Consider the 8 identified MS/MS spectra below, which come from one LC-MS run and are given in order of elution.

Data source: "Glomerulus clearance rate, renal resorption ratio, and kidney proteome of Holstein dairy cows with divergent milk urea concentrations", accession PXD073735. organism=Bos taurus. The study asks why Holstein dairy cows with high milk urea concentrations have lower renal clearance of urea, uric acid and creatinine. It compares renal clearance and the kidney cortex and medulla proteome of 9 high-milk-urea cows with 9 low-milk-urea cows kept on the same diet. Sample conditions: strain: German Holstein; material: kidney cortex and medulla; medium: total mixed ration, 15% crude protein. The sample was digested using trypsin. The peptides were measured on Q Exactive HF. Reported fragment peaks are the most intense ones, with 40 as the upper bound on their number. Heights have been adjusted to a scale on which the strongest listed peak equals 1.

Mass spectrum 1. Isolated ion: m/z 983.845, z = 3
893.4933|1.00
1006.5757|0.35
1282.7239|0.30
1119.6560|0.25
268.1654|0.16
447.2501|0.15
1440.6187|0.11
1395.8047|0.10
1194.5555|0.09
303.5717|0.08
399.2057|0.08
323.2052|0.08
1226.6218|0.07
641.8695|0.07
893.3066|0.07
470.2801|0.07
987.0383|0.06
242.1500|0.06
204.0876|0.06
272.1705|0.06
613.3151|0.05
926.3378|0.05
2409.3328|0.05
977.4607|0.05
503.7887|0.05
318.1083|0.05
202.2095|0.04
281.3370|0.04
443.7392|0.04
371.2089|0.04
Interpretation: GPLMVNSNYFAMDLLYIIPTHIQAAR with an M+1 precursor
Assignment confidence: 85%
Other contenders: none close
Calculated mass: 2947.5088 Da; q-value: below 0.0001; Order not shown by the fragments: G1-L3, V5-Y9, F10-A11, M12-D13, P19-R26
Peaks accounted for:
893.4933|1.00 [y8]
1006.5757|0.35 [y9]
1282.7239|0.30 [y11]
1119.6560|0.25 [y10]
268.1654|0.16 [b3]
447.2501|0.15 [y8^2]
1440.6187|0.11 [b13]
1395.8047|0.10 [y12]
1194.5555|0.09 [b11]
303.5717|0.08 [none]
399.2057|0.08 [b4]
323.2052|0.08 [none]
1226.6218|0.07 [none]
641.8695|0.07 [y11^2]
893.3066|0.07 [none]
470.2801|0.07 [none]
987.0383|0.06 [y17^2]
242.1500|0.06 [int IQ]
204.0876|0.06 [none]
272.1705|0.06 [none]
613.3151|0.05 [none]
926.3378|0.05 [none]
2409.3328|0.05 [none]
977.4607|0.05 [none]
503.7887|0.05 [y9^2]
318.1083|0.05 [int AMD]
202.2095|0.04 [none]
281.3370|0.04 [none]
443.7392|0.04 [none]
371.2089|0.04 [a4]

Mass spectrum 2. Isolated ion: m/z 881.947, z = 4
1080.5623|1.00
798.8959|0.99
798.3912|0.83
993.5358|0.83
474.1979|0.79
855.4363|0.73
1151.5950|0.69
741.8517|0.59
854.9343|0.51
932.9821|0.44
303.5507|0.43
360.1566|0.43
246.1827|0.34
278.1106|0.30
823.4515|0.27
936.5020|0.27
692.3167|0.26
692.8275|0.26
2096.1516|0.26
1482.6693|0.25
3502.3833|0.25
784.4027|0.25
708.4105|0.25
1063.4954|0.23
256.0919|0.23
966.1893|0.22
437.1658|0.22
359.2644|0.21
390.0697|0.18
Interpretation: DPFNPFELTNHAVLLVGYGTDAASGLDYWIVK with an M+2 precursor
Assignment confidence: 90%
Other contenders: none close
Calculated mass: 3521.7507 Da; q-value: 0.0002; Order not shown by the fragments: D1-F3, P5-A12, V16-G17, Y18-A22, L26-D27, Y28-W29, V31-K32
Peaks accounted for:
1080.5623|1.00 [y9]
798.8959|0.99 [b14^2 iso1]
798.3912|0.83 [b14^2]
993.5358|0.83 [y8]
474.1979|0.79 [b4]
855.4363|0.73 [b15^2 iso1]
1151.5950|0.69 [y10]
741.8517|0.59 [b13^2]
854.9343|0.51 [b15^2]
932.9821|0.44 [b17^2]
303.5507|0.43 [none]
360.1566|0.43 [b3]
246.1827|0.34 [y2]
278.1106|0.30 [int GYG]
823.4515|0.27 [none]
936.5020|0.27 [y7]
692.3167|0.26 [b12^2]
692.8275|0.26 [none]
2096.1516|0.26 [none]
1482.6693|0.25 [none]
3502.3833|0.25 [none]
784.4027|0.25 [none]
708.4105|0.25 [y5]
1063.4954|0.23 [none]
256.0919|0.23 [none]
966.1893|0.22 [none]
437.1658|0.22 [int YGTD]
359.2644|0.21 [y3]
390.0697|0.18 [none]

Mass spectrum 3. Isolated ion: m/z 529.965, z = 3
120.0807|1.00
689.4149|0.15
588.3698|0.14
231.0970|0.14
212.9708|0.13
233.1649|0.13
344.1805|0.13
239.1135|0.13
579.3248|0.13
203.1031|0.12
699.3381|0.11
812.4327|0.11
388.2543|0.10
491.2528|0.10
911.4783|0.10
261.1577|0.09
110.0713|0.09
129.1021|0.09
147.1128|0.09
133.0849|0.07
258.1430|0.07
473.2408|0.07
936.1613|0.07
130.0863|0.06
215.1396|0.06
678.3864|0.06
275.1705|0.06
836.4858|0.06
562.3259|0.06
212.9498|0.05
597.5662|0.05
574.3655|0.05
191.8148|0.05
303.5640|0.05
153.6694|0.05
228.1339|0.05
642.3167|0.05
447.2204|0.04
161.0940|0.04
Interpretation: TELFIFFTSLLQK with an M+1 precursor
Assignment confidence: 99%
Other contenders: none close
Calculated mass: 1585.8756 Da; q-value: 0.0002; Order not shown by the fragments: T1-E2, I5-F6, S9-L10
Peaks accounted for:
120.0807|1.00 [imm(F)]
689.4149|0.15 [y6]
588.3698|0.14 [y5]
231.0970|0.14 [b2]
212.9708|0.13 [none]
233.1649|0.13 [int LF-CO]
344.1805|0.13 [b3]
239.1135|0.13 [none]
579.3248|0.13 [none]
203.1031|0.12 [a2]
699.3381|0.11 [none]
812.4327|0.11 [none]
388.2543|0.10 [y3]
491.2528|0.10 [b4]
911.4783|0.10 [none]
261.1577|0.09 [int LF]
110.0713|0.09 [none]
129.1021|0.09 [y1-H2O]
147.1128|0.09 [y1]
133.0849|0.07 [none]
258.1430|0.07 [y2-NH3]
473.2408|0.07 [b4-H2O]
936.1613|0.07 [none]
130.0863|0.06 [y1-NH3]
215.1396|0.06 [none]
678.3864|0.06 [none]
275.1705|0.06 [y2]
836.4858|0.06 [y7]
562.3259|0.06 [none]
212.9498|0.05 [none]
597.5662|0.05 [none]
574.3655|0.05 [none]
191.8148|0.05 [none]
303.5640|0.05 [none]
153.6694|0.05 [none]
228.1339|0.05 [none]
642.3167|0.05 [none]
447.2204|0.04 [none]
161.0940|0.04 [none]

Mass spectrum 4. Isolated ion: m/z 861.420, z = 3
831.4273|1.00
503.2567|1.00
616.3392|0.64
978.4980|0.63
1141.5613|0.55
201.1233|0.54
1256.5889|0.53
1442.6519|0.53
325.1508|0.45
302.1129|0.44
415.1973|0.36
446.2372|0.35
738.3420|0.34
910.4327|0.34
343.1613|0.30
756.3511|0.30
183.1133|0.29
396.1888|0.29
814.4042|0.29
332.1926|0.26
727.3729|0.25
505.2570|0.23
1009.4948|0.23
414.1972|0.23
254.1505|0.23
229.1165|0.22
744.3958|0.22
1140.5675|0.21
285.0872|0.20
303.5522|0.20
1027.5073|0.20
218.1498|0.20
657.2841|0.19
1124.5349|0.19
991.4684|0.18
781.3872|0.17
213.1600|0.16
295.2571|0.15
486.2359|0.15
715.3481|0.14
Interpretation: EVNADQVATVIWDYFSQLGNNAK
Assignment confidence: 99%
Other contenders: none close
Calculated mass: 2581.2449 Da; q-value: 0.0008; Order not shown by the fragments: E1-V2, D5-Q6, A8-V10, A22-K23
Peaks accounted for:
831.4273|1.00 [y8]
503.2567|1.00 [y5]
616.3392|0.64 [y6]
978.4980|0.63 [y9]
1141.5613|0.55 [y10]
201.1233|0.54 [a2]
1256.5889|0.53 [y11]
1442.6519|0.53 [y12]
325.1508|0.45 [b3-H2O]
302.1129|0.44 [int WD]
415.1973|0.36 [int IWD]
446.2372|0.35 [y4]
738.3420|0.34 [b7-H2O]
910.4327|0.34 [b9-H2O]
343.1613|0.30 [b3]
756.3511|0.30 [b7]
183.1133|0.29 [none]
396.1888|0.29 [b4-H2O]
814.4042|0.29 [y8-NH3]
332.1926|0.26 [y3]
727.3729|0.25 [y7-NH3]
505.2570|0.23 [none]
1009.4948|0.23 [b10-H2O]
414.1972|0.23 [b4]
254.1505|0.23 [none]
229.1165|0.22 [b2]
744.3958|0.22 [y7]
1140.5675|0.21 [none]
285.0872|0.20 [none]
303.5522|0.20 [none]
1027.5073|0.20 [b10]
218.1498|0.20 [y2]
657.2841|0.19 [b6]
1124.5349|0.19 [y10-NH3]
991.4684|0.18 [none]
781.3872|0.17 [none]
213.1600|0.16 [int VI]
295.2571|0.15 [none]
486.2359|0.15 [y5-NH3]
715.3481|0.14 [none]

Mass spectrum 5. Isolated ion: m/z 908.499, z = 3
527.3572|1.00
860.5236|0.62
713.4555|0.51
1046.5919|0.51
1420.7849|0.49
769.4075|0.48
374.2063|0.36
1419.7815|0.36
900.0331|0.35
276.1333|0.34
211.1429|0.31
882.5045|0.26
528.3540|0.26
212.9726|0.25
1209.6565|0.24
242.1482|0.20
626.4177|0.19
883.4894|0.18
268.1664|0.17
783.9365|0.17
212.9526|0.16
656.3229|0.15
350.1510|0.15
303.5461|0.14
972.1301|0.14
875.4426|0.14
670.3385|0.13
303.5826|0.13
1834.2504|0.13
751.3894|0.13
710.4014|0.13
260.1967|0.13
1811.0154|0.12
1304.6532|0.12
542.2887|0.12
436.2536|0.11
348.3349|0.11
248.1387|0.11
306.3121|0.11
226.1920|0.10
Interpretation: LQEAN[+0.9840]LVIFQFPLYWFSVPAVLK
Assignment confidence: 90%
Other contenders: none close
Calculated mass: 2722.4774 Da; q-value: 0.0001; Order not shown by the fragments: L1-Q2, E3-L6, F9-Q10, P12-L13, P19-V21, L22-K23
Peaks accounted for:
527.3572|1.00 [y5]
860.5236|0.62 [y8]
713.4555|0.51 [y7]
1046.5919|0.51 [y9]
1420.7849|0.49 [y12 iso1]
769.4075|0.48 [b7]
374.2063|0.36 [int PLY]
1419.7815|0.36 [y12]
900.0331|0.35 [none]
276.1333|0.34 [int FQ]
211.1429|0.31 [int PL]
882.5045|0.26 [b8]
528.3540|0.26 [none]
212.9726|0.25 [none]
1209.6565|0.24 [y10]
242.1482|0.20 [b2]
626.4177|0.19 [y6]
883.4894|0.18 [none]
268.1664|0.17 [int VPA]
783.9365|0.17 [y13^2]
212.9526|0.16 [none]
656.3229|0.15 [none]
350.1510|0.15 [int YW]
303.5461|0.14 [none]
972.1301|0.14 [none]
875.4426|0.14 [none]
670.3385|0.13 [b6]
303.5826|0.13 [none]
1834.2504|0.13 [none]
751.3894|0.13 [b7-H2O]
710.4014|0.13 [y12^2]
260.1967|0.13 [y2]
1811.0154|0.12 [none]
1304.6532|0.12 [none]
542.2887|0.12 [none]
436.2536|0.11 [none]
348.3349|0.11 [none]
248.1387|0.11 [int FQ-CO]
306.3121|0.11 [none]
226.1920|0.10 [none]

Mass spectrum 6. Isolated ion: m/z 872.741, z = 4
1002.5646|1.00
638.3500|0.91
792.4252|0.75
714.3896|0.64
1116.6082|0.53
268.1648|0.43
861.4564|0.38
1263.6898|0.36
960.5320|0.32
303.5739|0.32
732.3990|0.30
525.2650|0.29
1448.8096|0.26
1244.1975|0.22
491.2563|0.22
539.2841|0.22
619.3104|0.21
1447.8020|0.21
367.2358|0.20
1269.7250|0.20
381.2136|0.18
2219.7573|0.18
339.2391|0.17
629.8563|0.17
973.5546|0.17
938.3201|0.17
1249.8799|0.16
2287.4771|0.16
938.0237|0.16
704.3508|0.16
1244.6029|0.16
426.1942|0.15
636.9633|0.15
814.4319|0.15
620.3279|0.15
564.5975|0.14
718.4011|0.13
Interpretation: IPAGEAVPGPLPLGVSVIDASVALFGVVFPHVSFK with an M+1 precursor
Assignment confidence: 90%
Other contenders: none close
Calculated mass: 3485.9326 Da; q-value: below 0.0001; Order not shown by the fragments: I1-A6, P8-G9, P10-L11, P12-G14, V15-V22, A23-L24, G26-V27, P30-V32, S33-K35
Peaks accounted for:
1002.5646|1.00 [b11]
638.3500|0.91 [b7]
792.4252|0.75 [b9]
714.3896|0.64 [y6]
1116.6082|0.53 [y10]
268.1648|0.43 [int AVP]
861.4564|0.38 [y7]
1263.6898|0.36 [y11]
960.5320|0.32 [y8]
303.5739|0.32 [none]
732.3990|0.30 [none]
525.2650|0.29 [int PAGEAV]
1448.8096|0.26 [y13 iso1]
1244.1975|0.22 [none]
491.2563|0.22 [none]
539.2841|0.22 [b6]
619.3104|0.21 [none]
1447.8020|0.21 [y13]
367.2358|0.20 [int PLGV]
1269.7250|0.20 [b14]
381.2136|0.18 [y3]
2219.7573|0.18 [none]
339.2391|0.17 [none]
629.8563|0.17 [none]
973.5546|0.17 [none]
938.3201|0.17 [none]
1249.8799|0.16 [none]
2287.4771|0.16 [none]
938.0237|0.16 [none]
704.3508|0.16 [none]
1244.6029|0.16 [none]
426.1942|0.15 [none]
636.9633|0.15 [none]
814.4319|0.15 [none]
620.3279|0.15 [none]
564.5975|0.14 [none]
718.4011|0.13 [none]

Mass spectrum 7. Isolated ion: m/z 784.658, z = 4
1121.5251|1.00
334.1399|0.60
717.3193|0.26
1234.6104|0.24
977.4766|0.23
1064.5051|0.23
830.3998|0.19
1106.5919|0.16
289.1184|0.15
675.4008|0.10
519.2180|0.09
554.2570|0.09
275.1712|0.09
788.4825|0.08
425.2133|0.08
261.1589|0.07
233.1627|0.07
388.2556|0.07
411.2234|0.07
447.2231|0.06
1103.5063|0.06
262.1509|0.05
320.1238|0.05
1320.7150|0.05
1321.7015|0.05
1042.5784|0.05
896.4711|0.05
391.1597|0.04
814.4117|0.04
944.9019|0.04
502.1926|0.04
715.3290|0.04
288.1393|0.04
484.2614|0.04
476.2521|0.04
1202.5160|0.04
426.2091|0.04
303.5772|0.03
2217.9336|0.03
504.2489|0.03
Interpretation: GFDQAPVVDESGVILGMVTLGNM[+15.9949]LSSLLAGK with an M+1 precursor
Assignment confidence: 90%
Other contenders: none close
Calculated mass: 3133.6039 Da; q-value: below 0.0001; Order not shown by the fragments: G1-D3, Q4-A5, P6-V7, D9-G12, V13-V18, T19-L20, G21-M23, S25-L27, A29-K31
Peaks accounted for:
1121.5251|1.00 [none]
334.1399|0.60 [none]
717.3193|0.26 [none]
1234.6104|0.24 [none]
977.4766|0.23 [none]
1064.5051|0.23 [none]
830.3998|0.19 [none]
1106.5919|0.16 [y11]
289.1184|0.15 [none]
675.4008|0.10 [y7]
519.2180|0.09 [b5]
554.2570|0.09 [none]
275.1712|0.09 [y3]
788.4825|0.08 [y8]
425.2133|0.08 [none]
261.1589|0.07 [none]
233.1627|0.07 [none]
388.2556|0.07 [y4]
411.2234|0.07 [none]
447.2231|0.06 [none]
1103.5063|0.06 [none]
262.1509|0.05 [none]
320.1238|0.05 [b3]
1320.7150|0.05 [y13]
1321.7015|0.05 [none]
1042.5784|0.05 [none]
896.4711|0.05 [none]
391.1597|0.04 [none]
814.4117|0.04 [b8]
944.9019|0.04 [none]
502.1926|0.04 [b5-NH3]
715.3290|0.04 [b7]
288.1393|0.04 [none]
484.2614|0.04 [none]
476.2521|0.04 [none]
1202.5160|0.04 [b12]
426.2091|0.04 [none]
303.5772|0.03 [none]
2217.9336|0.03 [none]
504.2489|0.03 [none]

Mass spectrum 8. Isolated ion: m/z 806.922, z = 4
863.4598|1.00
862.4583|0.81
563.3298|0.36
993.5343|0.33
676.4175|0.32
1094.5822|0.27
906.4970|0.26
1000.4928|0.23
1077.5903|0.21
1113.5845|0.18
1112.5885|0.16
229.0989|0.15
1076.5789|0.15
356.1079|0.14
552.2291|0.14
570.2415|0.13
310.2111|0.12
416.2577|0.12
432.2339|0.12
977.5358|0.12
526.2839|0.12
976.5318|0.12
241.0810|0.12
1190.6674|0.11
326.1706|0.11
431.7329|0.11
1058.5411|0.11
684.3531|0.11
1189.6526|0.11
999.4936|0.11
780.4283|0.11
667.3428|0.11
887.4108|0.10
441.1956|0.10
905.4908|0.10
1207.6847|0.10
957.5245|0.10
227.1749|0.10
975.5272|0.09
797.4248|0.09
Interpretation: EEDLTFASTMVHTLNTILLTSTELFQLR with an M+1 precursor
Assignment confidence: 85%
Other contenders: none close
Calculated mass: 3222.6482 Da; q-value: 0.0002; Order not shown by the fragments: E1-L18, T22-E23, Q26-R28
Peaks accounted for:
863.4598|1.00 [none]
862.4583|0.81 [none]
563.3298|0.36 [y4]
993.5343|0.33 [y8]
676.4175|0.32 [y5]
1094.5822|0.27 [y9]
906.4970|0.26 [y7]
1000.4928|0.23 [b18-NH3^2]
1077.5903|0.21 [y9-H2O iso1]
1113.5845|0.18 [none]
1112.5885|0.16 [none]
229.0989|0.15 [none]
1076.5789|0.15 [y9-H2O]
356.1079|0.14 [b3-H2O]
552.2291|0.14 [none]
570.2415|0.13 [b5-H2O]
310.2111|0.12 [none]
416.2577|0.12 [y3]
432.2339|0.12 [none]
977.5358|0.12 [y8-H2O iso2]
526.2839|0.12 [none]
976.5318|0.12 [y8-H2O iso1]
241.0810|0.12 [b2-H2O]
1190.6674|0.11 [none]
326.1706|0.11 [none]
431.7329|0.11 [none]
1058.5411|0.11 [none]
684.3531|0.11 [none]
1189.6526|0.11 [y10-H2O]
999.4936|0.11 [none]
780.4283|0.11 [none]
667.3428|0.11 [none]
887.4108|0.10 [b16-NH3^2]
441.1956|0.10 [none]
905.4908|0.10 [none]
1207.6847|0.10 [y10]
957.5245|0.10 [none]
227.1749|0.10 [none]
975.5272|0.09 [y8-H2O]
797.4248|0.09 [none]